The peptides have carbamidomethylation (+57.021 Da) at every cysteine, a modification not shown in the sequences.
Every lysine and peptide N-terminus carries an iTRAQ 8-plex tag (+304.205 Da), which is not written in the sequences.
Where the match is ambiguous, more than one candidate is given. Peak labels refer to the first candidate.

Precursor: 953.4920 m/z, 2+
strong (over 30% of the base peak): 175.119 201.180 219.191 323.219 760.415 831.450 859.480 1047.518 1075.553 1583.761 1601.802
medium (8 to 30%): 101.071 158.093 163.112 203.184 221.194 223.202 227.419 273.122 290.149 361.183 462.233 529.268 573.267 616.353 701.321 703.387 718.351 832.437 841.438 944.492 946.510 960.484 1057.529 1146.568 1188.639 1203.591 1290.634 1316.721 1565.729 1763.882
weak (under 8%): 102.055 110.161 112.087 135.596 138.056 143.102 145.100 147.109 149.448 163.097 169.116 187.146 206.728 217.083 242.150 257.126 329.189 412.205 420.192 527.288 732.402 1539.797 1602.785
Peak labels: y1 at 175.119, b8 at 1075.553, y9 at 1047.518, b5 at 760.415, b6 at 859.480, b7 at 946.510, y12 at 1290.634, y11 at 1203.591, y6 at 718.351, b9 at 1188.639, immonium Q at 101.071, y2-NH3 at 273.122, y1-NH3 at 158.093, b4 at 703.387, y4 at 462.233, b8-H2O at 1057.529, y2 at 290.149, precursor-H2O^2 at 944.492, b3 at 616.353, y8 at 960.484, y10 at 1146.568, y3 at 361.183, y5-NH3 at 573.267, b10 at 1316.721, y6-NH3 at 701.321, immonium R-NH3 at 112.087, int(SE) at 217.083, immonium E at 102.055, int(IQ) at 242.150, int(QQ) at 257.126
Top candidate: Q[Ammonia-loss]LSSGVSEIQQTADR
Chance of being right: 70%
Precursor neutral mass: 1904.969 Da

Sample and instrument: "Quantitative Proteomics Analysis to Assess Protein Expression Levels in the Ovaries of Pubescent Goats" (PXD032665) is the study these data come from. Sample: Capra hircus. Experimental condition: strain: Anhui white goat; material: ovary; itraq mix: prepubertal and pubertal ovaries. Proteins were subjected to digestion with trypsin. The instrument used was Q Exactive HF.